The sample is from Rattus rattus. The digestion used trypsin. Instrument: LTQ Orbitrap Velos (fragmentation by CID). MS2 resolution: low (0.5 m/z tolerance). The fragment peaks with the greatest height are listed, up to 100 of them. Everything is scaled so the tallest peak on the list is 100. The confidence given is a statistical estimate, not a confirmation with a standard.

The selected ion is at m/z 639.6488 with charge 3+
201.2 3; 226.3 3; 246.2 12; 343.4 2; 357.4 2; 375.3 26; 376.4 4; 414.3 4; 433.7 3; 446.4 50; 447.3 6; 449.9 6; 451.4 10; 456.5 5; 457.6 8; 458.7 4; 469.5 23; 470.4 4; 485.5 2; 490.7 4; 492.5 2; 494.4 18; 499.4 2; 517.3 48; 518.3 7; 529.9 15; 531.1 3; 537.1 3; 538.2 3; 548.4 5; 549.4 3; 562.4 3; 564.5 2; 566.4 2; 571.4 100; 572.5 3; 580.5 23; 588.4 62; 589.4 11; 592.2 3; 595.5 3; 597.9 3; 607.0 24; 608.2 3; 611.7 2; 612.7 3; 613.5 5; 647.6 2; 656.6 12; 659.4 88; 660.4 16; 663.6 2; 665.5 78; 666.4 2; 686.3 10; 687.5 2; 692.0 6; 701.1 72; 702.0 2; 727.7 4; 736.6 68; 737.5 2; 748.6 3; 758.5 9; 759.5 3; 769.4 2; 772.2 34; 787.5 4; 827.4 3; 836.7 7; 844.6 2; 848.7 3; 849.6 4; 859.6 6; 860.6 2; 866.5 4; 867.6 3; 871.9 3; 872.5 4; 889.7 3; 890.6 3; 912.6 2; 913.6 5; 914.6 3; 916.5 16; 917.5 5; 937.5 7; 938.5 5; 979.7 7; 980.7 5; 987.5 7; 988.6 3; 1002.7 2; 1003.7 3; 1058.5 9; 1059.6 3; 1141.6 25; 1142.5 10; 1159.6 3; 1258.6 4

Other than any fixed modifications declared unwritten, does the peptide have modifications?
Yes. Modification list: acetylation on the N-terminus.

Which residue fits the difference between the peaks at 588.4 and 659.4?
Measured gap 71.0 versus residue mass 71.0: a match to alanine (A).

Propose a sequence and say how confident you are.
(+42.01)-SAEREATEAATVAAAAEAR
Estimated probability: 0.99

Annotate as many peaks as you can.
- 571.4: b11-H2O^2+ or y6-NH3
- 659.4: y7
- 665.5: b13^2+
- 701.1: b14^2+
- 736.6: b15^2+
- 588.4: y6
- 446.4: y4
- 517.3: y5
- 772.2: b16^2+
- 375.3: y3
- 1141.6: b11-H2O
- 580.5: b11^2+
- 494.4: b9^2+
- 660.4: y7 isotope
- 916.5: b8
- 529.9: b10^2+
- 656.6: b13-H2O^2+
- 246.2: y2
- 589.4: y6 isotope
- 686.3: b6
- 1142.5: b11-H2O isotope
- 758.5: y8
- 1058.5: b10
- 987.5: b9
- 518.3: y5 isotope
- 859.6: y9
- 447.3: y4 isotope
- 917.5: b8 isotope
- 1258.6: b12
- 787.5: b7
- 376.4: y3 isotope
- 201.2: b2
- 1059.6: b10 isotope
- 1159.6: b11
- 988.6: b9 isotope
- 759.5: y8 isotope
- 687.5: b6 isotope
- 860.6: y9 isotope